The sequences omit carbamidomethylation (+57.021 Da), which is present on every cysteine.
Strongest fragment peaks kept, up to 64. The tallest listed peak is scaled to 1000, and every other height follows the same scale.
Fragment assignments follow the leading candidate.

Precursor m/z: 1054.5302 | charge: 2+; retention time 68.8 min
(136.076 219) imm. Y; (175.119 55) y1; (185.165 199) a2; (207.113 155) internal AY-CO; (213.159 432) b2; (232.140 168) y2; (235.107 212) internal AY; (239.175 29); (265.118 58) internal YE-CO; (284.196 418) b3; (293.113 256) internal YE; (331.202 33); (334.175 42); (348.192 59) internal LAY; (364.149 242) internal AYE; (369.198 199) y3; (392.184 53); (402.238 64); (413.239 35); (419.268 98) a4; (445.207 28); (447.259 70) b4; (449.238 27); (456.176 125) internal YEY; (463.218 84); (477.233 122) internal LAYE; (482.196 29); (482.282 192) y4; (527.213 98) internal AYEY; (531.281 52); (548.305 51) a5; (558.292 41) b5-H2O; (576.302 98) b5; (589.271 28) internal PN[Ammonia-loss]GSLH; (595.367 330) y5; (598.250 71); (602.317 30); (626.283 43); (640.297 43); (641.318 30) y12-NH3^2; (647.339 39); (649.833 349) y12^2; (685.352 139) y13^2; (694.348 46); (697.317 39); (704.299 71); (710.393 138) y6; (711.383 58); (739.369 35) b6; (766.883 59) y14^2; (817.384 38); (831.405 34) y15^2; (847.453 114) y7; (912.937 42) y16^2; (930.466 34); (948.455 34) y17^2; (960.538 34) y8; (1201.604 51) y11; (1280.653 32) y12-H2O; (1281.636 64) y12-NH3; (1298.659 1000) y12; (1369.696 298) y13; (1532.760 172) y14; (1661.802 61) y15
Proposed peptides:
* VLAYEYAPN[Ammonia-loss]GSLHDILHGR (confidence 70%)
* anything else (confidence 30%)

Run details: This one is from Arabidopsis thaliana. The study asks how the receptor-like kinase FERONIA controls ABA-mediated seed germination through the cytoplasmic kinase CARK1. The single deposited run is an LC-MS/MS analysis of CARK1 protein pulled down by immunoprecipitation, used to map the residues that FER phosphorylates. Recorded for this sample: material: immunoprecipitated protein; extract: immunoprecipitation, tryptic digest. Proteolysis: trypsin. Instrument = Q Exactive HF; fragmentation = HCD.